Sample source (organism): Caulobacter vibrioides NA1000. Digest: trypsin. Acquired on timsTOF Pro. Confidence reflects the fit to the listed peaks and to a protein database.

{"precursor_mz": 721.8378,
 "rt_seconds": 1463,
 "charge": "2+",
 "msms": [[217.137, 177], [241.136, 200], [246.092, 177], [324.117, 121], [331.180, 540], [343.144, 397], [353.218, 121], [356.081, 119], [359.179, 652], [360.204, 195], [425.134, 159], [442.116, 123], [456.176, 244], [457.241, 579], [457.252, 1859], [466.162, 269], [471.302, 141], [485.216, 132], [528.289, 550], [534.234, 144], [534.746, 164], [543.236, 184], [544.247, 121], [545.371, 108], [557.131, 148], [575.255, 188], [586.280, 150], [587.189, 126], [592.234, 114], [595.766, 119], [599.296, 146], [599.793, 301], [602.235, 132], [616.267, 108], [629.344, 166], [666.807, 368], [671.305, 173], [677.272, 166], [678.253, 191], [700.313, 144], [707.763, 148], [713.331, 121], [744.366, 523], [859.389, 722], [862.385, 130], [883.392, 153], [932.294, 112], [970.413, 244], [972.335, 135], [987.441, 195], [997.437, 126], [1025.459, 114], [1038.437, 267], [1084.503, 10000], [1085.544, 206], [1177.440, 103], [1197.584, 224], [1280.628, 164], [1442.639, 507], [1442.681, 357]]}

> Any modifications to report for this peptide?
Modifications to report: none.

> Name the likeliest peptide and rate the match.
GGMLPQDDTAPGQR
How sure: confident

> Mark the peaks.
360.204 y_3 +GQR, 457.252 y_4 +P, 528.289 y_5 +A, 629.344 y_6 +T, 744.366 y_7 +D, 859.389 y_8 +D, 987.441 y_9 +Q, 1084.503 y_10 +P, 1197.584 y_11 +L, 599.296 y_11++, 246.092 b_3 +GGM, 359.179 b_4 +L, 970.413 y_9-NH3, 485.216 y_9-H2O++, 534.234 y_10-NH3++, 331.180 a_4, 713.331 precursor-NH3++, 456.176 internal PQDD

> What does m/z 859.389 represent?
The peak at m/z 859.389 is y_8: the last 8 residues (DDTAPGQR), charge 1+.